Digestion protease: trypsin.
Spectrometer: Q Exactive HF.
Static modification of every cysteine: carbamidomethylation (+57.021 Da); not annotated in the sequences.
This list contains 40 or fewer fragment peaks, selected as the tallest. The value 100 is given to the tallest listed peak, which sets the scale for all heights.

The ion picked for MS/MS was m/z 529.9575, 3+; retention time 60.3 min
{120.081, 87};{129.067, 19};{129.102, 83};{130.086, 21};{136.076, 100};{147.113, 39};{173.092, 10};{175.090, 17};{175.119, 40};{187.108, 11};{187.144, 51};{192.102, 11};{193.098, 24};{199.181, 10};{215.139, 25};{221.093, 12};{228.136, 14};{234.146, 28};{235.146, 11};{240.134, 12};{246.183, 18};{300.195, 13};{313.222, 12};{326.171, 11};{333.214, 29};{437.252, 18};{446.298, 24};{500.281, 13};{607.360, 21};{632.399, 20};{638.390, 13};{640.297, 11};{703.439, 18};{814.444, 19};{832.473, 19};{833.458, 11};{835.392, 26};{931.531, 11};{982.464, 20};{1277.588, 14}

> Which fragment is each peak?
mz,ion
129.102,y1-H2O
130.086,y1-NH3
147.113,y1
187.144,a2
215.139,b2
228.136,int AGV
234.146,y2
235.146,y2 13C
300.195,int VLS
446.298,y4
632.399,y6
640.297,b7-NH3
703.439,y7
832.473,y8

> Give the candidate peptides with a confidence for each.
TIAENAGVEASVVLSK
Estimated probability: 0.98

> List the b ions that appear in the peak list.
b2.

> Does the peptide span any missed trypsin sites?
Zero missed sites.

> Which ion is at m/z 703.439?
That peak, m/z 703.439, is y7: the last 7 residues (ASVVLSK), charge 1+.